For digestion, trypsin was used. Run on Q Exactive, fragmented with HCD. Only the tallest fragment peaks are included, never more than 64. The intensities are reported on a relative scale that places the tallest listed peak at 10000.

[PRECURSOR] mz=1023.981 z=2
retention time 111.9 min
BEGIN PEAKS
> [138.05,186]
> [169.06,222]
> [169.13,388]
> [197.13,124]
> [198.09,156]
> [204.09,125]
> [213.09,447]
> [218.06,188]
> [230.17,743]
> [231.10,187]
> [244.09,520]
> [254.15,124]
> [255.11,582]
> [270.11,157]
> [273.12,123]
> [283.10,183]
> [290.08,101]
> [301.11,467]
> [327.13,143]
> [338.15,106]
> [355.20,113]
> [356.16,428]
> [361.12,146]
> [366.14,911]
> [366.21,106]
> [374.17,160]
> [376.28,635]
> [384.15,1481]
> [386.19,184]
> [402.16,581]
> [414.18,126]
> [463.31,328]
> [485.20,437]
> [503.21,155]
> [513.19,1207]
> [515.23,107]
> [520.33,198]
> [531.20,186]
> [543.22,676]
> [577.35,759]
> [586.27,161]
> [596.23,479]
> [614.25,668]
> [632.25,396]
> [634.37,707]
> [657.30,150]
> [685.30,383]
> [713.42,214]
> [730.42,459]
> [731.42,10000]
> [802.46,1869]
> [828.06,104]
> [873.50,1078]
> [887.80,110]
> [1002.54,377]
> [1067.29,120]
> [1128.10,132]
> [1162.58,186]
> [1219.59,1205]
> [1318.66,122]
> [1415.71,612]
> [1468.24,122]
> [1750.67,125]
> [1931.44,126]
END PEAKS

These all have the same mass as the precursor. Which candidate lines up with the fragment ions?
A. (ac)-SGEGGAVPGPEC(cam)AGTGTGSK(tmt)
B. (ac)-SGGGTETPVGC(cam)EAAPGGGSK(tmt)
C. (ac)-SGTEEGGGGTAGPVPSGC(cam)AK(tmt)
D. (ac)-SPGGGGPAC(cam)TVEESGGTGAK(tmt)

(ac)-SGGGTETPVGC(cam)EAAPGGGSK(tmt), option B. b and y ions that find a matching peak: 3 for A, 18 for B, 1 for C and 1 for D.

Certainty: 0.99
Peak labels:
y1 +K(tmt) 376.28
y2 +S 463.31
y3 +G 520.33
y4 +G 577.35
y5 +G 634.37
y6 +P 731.42
y7 +A 802.46
y8 +A 873.50
y9 +E 1002.54
y10 +C(cam) 1162.58
y11 +G 1219.59
y12 +V 1318.66
y13 +P 1415.71
b3 +(ac)-SGG 244.09
b4 +G 301.11
b5 +T 402.16
b6 +E 531.20
b7 +T 632.25
y6-H2O 713.42
b2-H2O 169.06
b4-H2O 283.10
b5-H2O 384.15
b6-H2O 513.19
a4 273.12
a5 374.17
a6 503.21
PV-CO internal 169.13
PV internal 197.13
TE-H2O internal 213.09
GC(cam) internal 218.06
TE internal 231.10
PVG internal 254.15
C(cam)E internal 290.08
TPVG internal 355.20
PGGGS internal 356.16
C(cam)EA internal 361.12
PVGC(cam) internal 414.18
PVGC(cam)E internal 543.22
tag ion 230.17